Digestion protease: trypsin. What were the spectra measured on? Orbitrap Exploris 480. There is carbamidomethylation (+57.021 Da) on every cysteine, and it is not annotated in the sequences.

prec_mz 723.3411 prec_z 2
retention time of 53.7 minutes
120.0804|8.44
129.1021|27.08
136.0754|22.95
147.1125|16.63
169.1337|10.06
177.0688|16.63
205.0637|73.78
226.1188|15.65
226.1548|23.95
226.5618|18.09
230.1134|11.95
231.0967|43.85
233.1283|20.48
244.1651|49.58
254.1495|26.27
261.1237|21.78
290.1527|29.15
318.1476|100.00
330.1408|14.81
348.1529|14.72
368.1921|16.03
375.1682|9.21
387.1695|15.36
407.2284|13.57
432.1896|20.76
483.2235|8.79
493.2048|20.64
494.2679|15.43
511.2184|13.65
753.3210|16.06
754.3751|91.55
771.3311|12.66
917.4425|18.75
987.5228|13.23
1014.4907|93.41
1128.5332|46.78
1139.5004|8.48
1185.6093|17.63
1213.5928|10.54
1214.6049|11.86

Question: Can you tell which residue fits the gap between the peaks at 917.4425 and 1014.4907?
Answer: The residue mass of proline (P) is 97.0528, which matches the gap of 97.0482.

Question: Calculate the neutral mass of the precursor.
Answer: 1444.668 Da, from (m/z − 1.00728) × 2.

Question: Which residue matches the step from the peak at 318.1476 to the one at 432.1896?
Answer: Gap: 114.0420 | Match: asparagine (N) | Residue mass: 114.0429

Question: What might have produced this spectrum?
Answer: {"M[Oxidation]GINPYPYSYPK": "confident"}

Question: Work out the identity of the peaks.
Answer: 129.1021 is y1-H2O | 136.0754 is immonium Y | 147.1125 is y1 | 177.0688 is a2 | 205.0637 is b2 | 226.1548 is y2-H2O | 233.1283 is int. PY-CO | 244.1651 is y2 | 254.1495 is b3-CH4SO | 261.1237 is int. PY | 290.1527 is a3 | 318.1476 is b3 | 348.1529 is int. PYS | 368.1921 is b4-CH4SO | 375.1682 is int. NPY | 407.2284 is y3 | 432.1896 is b4 | 511.2184 is int. YPYS | 754.3751 is y6 | 771.3311 is int. PYPYSY | 917.4425 is y7 | 1014.4907 is y8 | 1128.5332 is y9

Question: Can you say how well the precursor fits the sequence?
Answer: m/z calculated: 723.3421. Resulting error: -1.4 ppm.

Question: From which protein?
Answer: Lysine--tRNA ligase (lysS, H9UDF1), residues 19 to 30.

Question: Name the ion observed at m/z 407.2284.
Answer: At m/z 407.2284 the ion is y3, which denotes the last 3 residues (YPK), charge 1+.

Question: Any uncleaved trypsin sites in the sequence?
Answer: No, none.